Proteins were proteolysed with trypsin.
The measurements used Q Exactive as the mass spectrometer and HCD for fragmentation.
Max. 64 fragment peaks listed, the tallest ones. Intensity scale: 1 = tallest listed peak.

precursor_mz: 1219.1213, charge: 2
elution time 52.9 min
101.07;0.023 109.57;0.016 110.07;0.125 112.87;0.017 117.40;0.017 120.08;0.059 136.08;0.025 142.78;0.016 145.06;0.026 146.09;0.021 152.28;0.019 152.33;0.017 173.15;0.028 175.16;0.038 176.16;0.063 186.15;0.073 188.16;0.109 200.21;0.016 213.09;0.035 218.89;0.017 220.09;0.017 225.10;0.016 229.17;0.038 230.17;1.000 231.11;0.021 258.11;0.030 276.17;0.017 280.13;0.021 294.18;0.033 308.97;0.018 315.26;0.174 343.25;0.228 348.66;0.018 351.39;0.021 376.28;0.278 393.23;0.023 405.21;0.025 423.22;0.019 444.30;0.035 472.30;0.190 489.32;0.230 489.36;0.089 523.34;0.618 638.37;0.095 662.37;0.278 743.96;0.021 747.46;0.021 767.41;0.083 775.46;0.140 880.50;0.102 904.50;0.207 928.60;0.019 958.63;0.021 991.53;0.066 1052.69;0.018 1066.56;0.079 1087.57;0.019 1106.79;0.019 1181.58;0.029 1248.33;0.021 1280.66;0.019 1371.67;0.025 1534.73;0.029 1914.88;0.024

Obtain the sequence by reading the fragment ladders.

Neutral precursor mass: 2436.228 Da, from m/z 1219.1213 at charge 2+.

y series from the C-terminal end, starting value H2O + H+ (19.018):
y1 376.28: +357.26 = K(+229.16)
y2 523.34: +147.06 = F
y3 638.37: +115.03 = D
y4 767.41: +129.04 = E
y5 880.50: +113.09 = L/I
y ion 1066.56: +186.06 = a mass that would fit W, or A + D, or E + G
y ion 1181.58: +115.02 = D
From the end of the y ladder to the whole peptide (MH+): 1255.66 = residues left unassigned

Stepping through the b ions from the N-terminus, beginning from a proton (1.007):
b1 343.25: +342.24 = L/I with the terminal +229.16
b2 472.30: +129.05 = E
b3 662.37: +190.07 = W(+3.99)
b4 775.46: +113.09 = L/I
b5 904.50: +129.04 = E
b6 991.53: +87.03 = S
b ion 1371.67: +380.14 = residues left unassigned

Given the precursor mass, the b ion at 991.53 and the y ion at 1181.58 break bonds that are 265.13 apart: a mass that would fit H + Q

Reading, N- to C-terminus: [TMT6plex]-LEW[Trp->Kynurenin]LES[gap 265.13]D[gap 186.06]LEDFK[TMT6plex] (unresolved stretches are given as masses). L stands for leucine or isoleucine, which have the same mass.

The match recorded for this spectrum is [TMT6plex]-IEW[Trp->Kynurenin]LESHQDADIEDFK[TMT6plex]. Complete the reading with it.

Gap 265.13 -> HQ (265.117)
Gap 186.06 -> AD (186.064)
The whole peptide comes to 2436.221 Da, against 2436.228 measured.

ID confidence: 0.90
Peaks accounted for: 230.17 -> tag ion | 523.34 -> y2 | 662.37 -> b3 | 376.28 -> y1 | 343.25 -> b1 | 904.50 -> b5 | 472.30 -> b2 | 315.26 -> a1 | 775.46 -> b4 | 110.07 -> immonium H | 880.50 -> y5 | 638.37 -> y3 | 767.41 -> y4 | 1066.56 -> y7 | 991.53 -> b6 | 120.08 -> immonium F | 444.30 -> a2 | 1181.58 -> y8 | 1371.67 -> b9 | 101.07 -> immonium Q | 747.46 -> a4 | 225.10 -> SH internal